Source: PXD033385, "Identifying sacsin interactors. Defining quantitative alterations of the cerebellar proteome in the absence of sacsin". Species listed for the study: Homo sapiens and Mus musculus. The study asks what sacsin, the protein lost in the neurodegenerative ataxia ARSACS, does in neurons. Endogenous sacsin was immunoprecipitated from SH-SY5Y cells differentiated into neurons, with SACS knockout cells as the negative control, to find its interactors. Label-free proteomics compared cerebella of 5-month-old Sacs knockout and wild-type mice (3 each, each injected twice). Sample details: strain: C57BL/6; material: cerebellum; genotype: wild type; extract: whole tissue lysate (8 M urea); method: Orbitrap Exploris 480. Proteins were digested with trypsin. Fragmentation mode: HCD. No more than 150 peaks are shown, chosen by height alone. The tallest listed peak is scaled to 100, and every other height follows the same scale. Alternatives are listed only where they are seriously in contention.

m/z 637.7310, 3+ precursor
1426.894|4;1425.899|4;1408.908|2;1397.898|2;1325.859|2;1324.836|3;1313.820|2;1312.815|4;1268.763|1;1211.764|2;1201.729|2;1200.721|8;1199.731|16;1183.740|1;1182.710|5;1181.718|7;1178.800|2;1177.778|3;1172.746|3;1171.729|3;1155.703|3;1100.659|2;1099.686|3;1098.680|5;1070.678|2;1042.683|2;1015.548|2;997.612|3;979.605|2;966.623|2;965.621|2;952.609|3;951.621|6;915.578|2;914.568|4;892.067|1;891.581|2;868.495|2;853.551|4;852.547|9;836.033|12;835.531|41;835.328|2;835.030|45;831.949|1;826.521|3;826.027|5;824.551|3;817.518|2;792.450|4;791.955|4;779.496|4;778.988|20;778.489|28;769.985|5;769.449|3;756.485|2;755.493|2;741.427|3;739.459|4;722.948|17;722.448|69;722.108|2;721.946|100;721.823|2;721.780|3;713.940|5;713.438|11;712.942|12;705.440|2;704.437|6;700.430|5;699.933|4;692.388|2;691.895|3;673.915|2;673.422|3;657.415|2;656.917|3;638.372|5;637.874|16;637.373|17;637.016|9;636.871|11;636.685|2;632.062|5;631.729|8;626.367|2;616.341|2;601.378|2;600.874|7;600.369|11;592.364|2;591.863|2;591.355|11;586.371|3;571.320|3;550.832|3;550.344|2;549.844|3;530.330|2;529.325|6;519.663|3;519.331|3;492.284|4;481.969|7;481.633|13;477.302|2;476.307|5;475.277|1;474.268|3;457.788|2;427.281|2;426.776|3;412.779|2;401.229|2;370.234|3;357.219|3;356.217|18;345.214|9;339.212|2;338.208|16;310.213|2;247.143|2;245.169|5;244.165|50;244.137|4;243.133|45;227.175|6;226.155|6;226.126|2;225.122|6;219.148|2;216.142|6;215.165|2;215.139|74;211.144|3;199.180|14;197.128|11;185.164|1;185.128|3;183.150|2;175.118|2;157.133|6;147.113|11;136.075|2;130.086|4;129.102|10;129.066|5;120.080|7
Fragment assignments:
| m/z | ion |
|---|---|
| 120.080 | imm(F) |
| 129.102 | y1-H2O |
| 130.086 | y1-NH3 |
| 147.113 | y1 |
| 183.150 | int. LP-CO |
| 199.180 | int. IL-CO |
| 211.144 | int. LP |
| 215.139 | a2 |
| 216.142 | a2+i |
| 219.148 | int. VF-CO |
| 225.122 | b2-H2O |
| 226.126 | b2-H2O+i |
| 226.155 | y2-H2O |
| 227.175 | int. IL |
| 243.133 | b2 |
| 244.137 | b2+i |
| 244.165 | y2 |
| 245.169 | y2+i |
| 247.143 | int. VF |
| 338.208 | b3-H2O |
| 339.212 | b3-H2O+i |
| 345.214 | y3 |
| 356.217 | b3 |
| 357.219 | b3+i |
| 401.229 | int. PFR |
| 457.788 | y8(2+) |
| 474.268 | y4-H2O |
| 492.284 | y4 |
| 519.331 | y13(3+) |
| 519.663 | y13(3+)+i |
| 529.325 | int. PFRK |
| 530.330 | int. PFRK+i |
| 591.355 | y5 |
| 592.364 | y5+i |
| 631.729 | precursor-H2O(3+) |
| 632.062 | precursor-H2O(3+)+i |
| 673.422 | y11(2+) |
| 704.437 | y6 |
| 705.440 | y6+i |
| 712.942 | y12-H2O(2+) |
| 713.438 | y12-H2O(2+)+i |
| 713.940 | y12-H2O(2+)+2i |
| 721.946 | y12(2+) |
| 722.448 | y12(2+)+i |
| 722.948 | y12(2+)+2i |
| 739.459 | int. PFRKPL |
| 769.985 | y13-NH3(2+) |
| 778.489 | y13(2+) |
| 778.988 | y13(2+)+i |
| 779.496 | y13(2+)+2i |
| 817.518 | y7 |
| 826.027 | y14-H2O(2+) |
| 826.521 | y14-H2O(2+)+i |
| 835.030 | y14(2+) |
| 835.531 | y14(2+)+i |
| 836.033 | y14(2+)+2i |
| 891.581 | y15(2+) |
| 914.568 | y8 |
| 915.578 | y8+i |
| 979.605 | b8-H2O |
| 997.612 | b8 |
Best hit: Q(deam)ILLPFRKPLIVFTPK [99%]
Modifications: deamidation on Q1
Chemical formula: C95H155N21O20
Theoretical neutral mass: 1910.1757 Da
Precursor error: -2.4 ppm
Explained intensity: 69%
Bond coverage: 13 of 15
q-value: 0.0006
Order taken from the database: F6-K8